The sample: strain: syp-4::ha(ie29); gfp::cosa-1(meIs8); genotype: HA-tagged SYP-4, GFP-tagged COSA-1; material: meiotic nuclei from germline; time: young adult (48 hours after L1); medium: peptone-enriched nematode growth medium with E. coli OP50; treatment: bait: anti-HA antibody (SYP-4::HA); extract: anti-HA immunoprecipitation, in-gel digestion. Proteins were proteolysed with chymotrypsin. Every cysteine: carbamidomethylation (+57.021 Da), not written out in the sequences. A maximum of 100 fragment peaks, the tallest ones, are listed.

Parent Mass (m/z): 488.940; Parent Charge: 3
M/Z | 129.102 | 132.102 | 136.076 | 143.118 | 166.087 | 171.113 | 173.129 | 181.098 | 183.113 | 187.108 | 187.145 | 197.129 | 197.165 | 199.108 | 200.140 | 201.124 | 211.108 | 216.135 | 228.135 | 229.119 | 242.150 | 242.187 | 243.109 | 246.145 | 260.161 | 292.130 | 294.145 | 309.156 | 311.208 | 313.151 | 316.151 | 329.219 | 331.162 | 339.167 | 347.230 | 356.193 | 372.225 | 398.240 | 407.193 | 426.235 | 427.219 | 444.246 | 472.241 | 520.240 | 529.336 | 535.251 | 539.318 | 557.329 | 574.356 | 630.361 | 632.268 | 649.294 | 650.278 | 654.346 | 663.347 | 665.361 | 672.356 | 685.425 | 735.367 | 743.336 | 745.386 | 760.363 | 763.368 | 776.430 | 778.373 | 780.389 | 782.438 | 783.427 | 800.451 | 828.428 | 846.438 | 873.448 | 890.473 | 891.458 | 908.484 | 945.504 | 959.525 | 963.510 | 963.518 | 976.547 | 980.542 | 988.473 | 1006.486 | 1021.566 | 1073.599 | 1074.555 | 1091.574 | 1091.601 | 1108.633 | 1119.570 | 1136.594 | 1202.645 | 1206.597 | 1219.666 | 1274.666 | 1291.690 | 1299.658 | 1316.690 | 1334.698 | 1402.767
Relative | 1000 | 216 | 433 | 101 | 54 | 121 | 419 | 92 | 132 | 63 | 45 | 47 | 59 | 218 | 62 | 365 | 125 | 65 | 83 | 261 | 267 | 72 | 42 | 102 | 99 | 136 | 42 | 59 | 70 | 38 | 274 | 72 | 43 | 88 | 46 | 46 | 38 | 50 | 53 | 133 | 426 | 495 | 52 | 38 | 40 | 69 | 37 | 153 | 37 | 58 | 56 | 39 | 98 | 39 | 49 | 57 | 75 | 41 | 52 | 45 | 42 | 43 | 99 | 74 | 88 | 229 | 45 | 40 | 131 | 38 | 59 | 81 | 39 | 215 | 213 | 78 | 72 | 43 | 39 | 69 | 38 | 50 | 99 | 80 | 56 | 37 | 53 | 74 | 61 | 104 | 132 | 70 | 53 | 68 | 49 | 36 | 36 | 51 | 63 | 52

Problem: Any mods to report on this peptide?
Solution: The answer is no.

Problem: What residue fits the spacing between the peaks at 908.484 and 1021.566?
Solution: That is a gap of 113.082, so it matches leucine or isoleucine (L/I) (residue mass 113.084).

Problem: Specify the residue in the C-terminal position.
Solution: Residue: leucine or isoleucine (L/I).

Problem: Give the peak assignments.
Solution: 444.246 b4+, 136.076 imm. Y, 427.219 b4-NH3+, 173.129 internal SI-CO, 201.124 internal SI, 316.151 internal SID, 229.119 y2-NH3+, 780.389 y6+, 199.108 b2-NH3+, 132.102 y1+, 891.458 y7-NH3+, 908.484 y7+, 557.329 b5+, 292.130 internal YQ, 426.235 b4-H2O+, 1136.594 y9+, 183.113 internal SI-H2O, 800.451 b7+, 1119.570 y9-NH3+, 246.145 y2+, 763.368 y6-NH3+, 228.135 y2-H2O+, 1021.566 y8+, 1091.601 b9+, 242.187 internal LK, 329.219 b3+, 1202.645 b10-NH3+, 311.208 b3-H2O+, 535.251 internal DKYQ, 1219.666 b10+, 216.135 b2+, 665.361 y5+, 1073.599 b9-H2O+, 407.193 internal DKY, 472.241 internal DLKD, 1316.690 b11-NH3+, 356.193 y3-H2O+, 782.438 b7-H2O+, 243.109 internal QN, 685.425 b6+, 529.336 a5+, 783.427 b7-NH3+, 890.473 y7-H2O+, 372.225 internal KDK, 520.240 y4-NH3+, 539.318 b5-H2O+

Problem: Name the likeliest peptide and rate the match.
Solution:
1. KSIDLKDKYQNL [very high]

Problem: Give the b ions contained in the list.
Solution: b2, b3, b4, b5, b6, b7, b9 and b10.

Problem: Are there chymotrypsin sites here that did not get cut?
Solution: Yes; the enzyme missed 2, after L5 and Y9.